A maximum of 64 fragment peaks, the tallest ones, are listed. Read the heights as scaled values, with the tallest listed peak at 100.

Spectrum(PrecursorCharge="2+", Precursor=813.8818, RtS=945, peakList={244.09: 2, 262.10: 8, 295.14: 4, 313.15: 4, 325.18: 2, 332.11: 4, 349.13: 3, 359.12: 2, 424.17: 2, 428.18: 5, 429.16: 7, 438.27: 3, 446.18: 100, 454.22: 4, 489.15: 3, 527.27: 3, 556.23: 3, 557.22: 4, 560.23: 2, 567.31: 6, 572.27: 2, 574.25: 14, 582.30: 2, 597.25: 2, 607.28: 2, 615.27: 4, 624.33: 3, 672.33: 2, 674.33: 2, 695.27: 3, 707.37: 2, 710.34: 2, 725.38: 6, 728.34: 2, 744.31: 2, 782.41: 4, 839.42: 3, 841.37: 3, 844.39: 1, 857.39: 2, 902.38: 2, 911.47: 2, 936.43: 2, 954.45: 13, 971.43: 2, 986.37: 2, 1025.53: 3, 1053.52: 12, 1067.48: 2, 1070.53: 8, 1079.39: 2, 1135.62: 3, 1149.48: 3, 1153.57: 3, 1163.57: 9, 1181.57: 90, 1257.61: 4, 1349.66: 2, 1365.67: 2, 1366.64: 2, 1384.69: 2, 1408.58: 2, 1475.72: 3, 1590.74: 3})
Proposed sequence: LPQVEGTGGDVQPSQD [confident]
Modified residues: none
Matched intensity: 77%
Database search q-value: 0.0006
Residues whose order the peaks leave open: L1-V4, Q15-D16
Assignments: 244.09: y(2)-H2O, 262.10: y(2), 313.15: internal QPS, 332.11: y(3)-NH3, 349.13: y(3), 428.18: y(4)-H2O, 429.16: y(4)-NH3, 438.27: b(4), 446.18: y(4), 556.23: y(5)-H2O, 557.22: y(5)-NH3, 567.31: b(5), 574.25: y(5), 624.33: b(6), 707.37: b(7)-H2O, 725.38: b(7), 782.41: b(8), 839.42: b(9), 902.38: y(9), 936.43: b(10)-H2O, 954.45: b(10), 1025.53: a(11), 1053.52: b(11), 1163.57: b(12)-H2O, 1181.57: b(12), 1365.67: b(14), 1475.72: b(15)-H2O

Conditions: The enzyme used for digestion was trypsin. Mass spectrometer used: timsTOF Pro.